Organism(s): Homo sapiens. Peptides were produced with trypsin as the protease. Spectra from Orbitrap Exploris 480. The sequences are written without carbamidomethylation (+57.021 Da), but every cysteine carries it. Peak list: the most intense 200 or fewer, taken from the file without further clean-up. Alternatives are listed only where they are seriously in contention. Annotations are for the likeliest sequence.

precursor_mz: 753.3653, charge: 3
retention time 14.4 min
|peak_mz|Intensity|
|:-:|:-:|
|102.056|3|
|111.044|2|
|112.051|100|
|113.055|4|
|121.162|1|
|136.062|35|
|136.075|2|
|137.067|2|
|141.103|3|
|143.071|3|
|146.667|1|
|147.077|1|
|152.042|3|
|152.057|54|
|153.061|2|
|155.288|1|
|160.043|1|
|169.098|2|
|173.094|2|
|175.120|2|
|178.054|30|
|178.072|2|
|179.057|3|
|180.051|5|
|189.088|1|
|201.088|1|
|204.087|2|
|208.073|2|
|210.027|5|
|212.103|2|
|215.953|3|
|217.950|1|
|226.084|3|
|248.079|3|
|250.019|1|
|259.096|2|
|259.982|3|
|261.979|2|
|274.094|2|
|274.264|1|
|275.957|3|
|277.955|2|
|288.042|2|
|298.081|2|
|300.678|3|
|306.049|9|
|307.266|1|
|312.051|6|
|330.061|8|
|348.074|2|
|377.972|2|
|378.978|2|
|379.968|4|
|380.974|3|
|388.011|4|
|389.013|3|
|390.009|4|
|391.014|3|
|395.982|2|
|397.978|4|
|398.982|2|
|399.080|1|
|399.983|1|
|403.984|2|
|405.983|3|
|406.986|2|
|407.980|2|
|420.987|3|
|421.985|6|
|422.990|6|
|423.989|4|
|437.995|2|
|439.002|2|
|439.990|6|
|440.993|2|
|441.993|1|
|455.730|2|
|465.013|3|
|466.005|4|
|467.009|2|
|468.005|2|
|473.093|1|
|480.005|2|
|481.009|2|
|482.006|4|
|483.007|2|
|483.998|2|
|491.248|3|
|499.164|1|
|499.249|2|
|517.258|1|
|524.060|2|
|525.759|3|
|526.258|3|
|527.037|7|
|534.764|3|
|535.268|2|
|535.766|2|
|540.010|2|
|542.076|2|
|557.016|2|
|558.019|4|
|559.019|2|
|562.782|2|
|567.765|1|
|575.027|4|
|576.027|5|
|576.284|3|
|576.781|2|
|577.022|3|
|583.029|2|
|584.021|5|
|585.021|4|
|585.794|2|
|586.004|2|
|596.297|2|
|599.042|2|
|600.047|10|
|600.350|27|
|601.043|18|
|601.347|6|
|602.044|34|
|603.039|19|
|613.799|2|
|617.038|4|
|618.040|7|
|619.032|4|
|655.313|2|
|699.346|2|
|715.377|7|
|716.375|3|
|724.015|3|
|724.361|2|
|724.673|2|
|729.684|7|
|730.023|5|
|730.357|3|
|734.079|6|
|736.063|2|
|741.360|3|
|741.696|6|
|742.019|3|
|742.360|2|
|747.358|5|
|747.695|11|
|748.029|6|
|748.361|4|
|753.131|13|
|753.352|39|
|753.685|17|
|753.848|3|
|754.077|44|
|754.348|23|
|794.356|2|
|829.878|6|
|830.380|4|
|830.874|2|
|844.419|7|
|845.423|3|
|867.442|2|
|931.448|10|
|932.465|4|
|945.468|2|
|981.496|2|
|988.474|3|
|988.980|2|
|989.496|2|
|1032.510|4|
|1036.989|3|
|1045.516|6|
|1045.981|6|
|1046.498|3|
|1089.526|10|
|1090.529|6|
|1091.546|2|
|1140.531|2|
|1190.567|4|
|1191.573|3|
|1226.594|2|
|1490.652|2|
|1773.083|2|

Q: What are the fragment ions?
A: y1 +R (175.120), y5 (600.350), y5++ (300.678), y6 +D (715.377), y7 +E (844.419), y8 +S (931.448), y9 +T (1032.510), y10 +G (1089.526), y11 +T (1190.567), y18++ (988.474), y19++ +N (1045.516), y20+++ +P (729.684), b2 +AP (169.098), b8 (867.442), b9 +N (981.496), b9++ (491.248), b10++ +S (534.764), b12 +TG (1226.594), b12++ (613.799), b16++ (829.878), y15-NH3++ (794.356), y19-NH3++ (1036.989), b10-H2O++ (525.759), b11-H2O++ (576.284), b13-H2O++ (655.313), a2 (141.103), parent-H2O+++ (747.358), parent-NH3+++ (747.695), immonium E (102.056), b10-H2O++ M+1 (526.258), b10++ M+1 (535.268), b10++ M+2 (535.766), b11-H2O++ M+1 (576.781), y6 M+1 (716.375), y20+++ M+1 (730.023), y20+++ M+2 (730.357), parent-NH3+++ M+1 (748.029), parent-NH3+++ M+2 (748.361), b16++ M+1 (830.380), y7 M+1 (845.423), y18++ M+1 (988.980), y10 M+1 (1090.529), y11 M+1 (1191.573)

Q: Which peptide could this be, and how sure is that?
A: APNSQRVNNSTGTSEDPSLQR [0.99]